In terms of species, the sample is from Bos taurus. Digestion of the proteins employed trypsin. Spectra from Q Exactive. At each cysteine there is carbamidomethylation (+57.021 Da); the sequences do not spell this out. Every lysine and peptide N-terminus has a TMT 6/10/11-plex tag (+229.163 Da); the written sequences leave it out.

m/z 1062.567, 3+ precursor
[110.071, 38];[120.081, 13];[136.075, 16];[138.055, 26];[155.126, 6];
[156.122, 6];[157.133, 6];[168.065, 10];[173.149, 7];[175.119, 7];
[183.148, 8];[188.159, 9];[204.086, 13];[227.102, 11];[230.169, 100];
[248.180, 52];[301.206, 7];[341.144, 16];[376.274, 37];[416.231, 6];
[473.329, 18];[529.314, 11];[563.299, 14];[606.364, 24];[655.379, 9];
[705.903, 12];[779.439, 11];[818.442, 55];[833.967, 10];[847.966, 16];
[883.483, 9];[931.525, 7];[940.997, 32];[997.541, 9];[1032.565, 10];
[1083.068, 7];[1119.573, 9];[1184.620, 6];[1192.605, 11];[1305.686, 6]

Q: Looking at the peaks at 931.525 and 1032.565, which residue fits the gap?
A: Observed 101.040, residue mass 101.048, matched to threonine (T).

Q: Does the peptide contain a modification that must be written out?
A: No modifications to list.

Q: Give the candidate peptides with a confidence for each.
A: AFDEKLFTFHADICTLPDTEK
How sure: 99%
Could also be: -

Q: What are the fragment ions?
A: 110.071: immonium H; 120.081: immonium F; 230.169: intact tag; 301.206: b1; 376.274: y1; 563.299: b3; 606.364: y3; 655.379: b7++; 705.903: b8++; 779.439: b9++; 818.442: y5; 847.966: b10++; 883.483: b11++; 931.525: y6; 940.997: b12++; 997.541: b13++; 1032.565: y7; 1119.573: b15-NH3++; 1184.620: b16++; 1192.605: y8; 1305.686: y9

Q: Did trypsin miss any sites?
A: The number of missed sites is 1: after K5.

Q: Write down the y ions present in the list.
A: y1, y3, y5, y6, y7, y8 and y9.